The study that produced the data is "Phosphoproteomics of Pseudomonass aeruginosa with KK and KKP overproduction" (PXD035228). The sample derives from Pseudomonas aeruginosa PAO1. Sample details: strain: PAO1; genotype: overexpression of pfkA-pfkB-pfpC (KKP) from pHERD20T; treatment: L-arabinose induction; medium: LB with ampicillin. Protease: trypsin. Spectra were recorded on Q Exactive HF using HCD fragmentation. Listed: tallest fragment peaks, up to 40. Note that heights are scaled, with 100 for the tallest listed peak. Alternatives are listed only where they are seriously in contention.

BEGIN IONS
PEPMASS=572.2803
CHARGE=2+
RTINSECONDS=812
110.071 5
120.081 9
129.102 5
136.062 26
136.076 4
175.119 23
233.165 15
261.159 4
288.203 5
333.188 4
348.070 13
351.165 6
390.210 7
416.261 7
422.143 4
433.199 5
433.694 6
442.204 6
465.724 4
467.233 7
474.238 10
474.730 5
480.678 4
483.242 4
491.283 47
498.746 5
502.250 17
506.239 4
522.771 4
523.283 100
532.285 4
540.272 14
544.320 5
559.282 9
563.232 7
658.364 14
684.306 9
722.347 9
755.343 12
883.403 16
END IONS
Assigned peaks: 175.119 = y1 +R | 684.306 = y5 | 755.343 = y6 +A | 883.403 = y7 +Q | 442.204 = y7 2+ | 498.746 = y8 2+ +I | 261.159 = b2 +FI | 433.199 = y7-H2O 2+ | 433.694 = y7-NH3 2+ | 233.165 = a2 | 110.071 = Imm-H | 120.081 = Imm-F
Putative peptide: FIQAHEENR (secure)
Molecular formula: C49H74N16O16
Calculated mass: 1142.5469 Da
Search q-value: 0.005
Protein's organism: Pseudomonas aeruginosa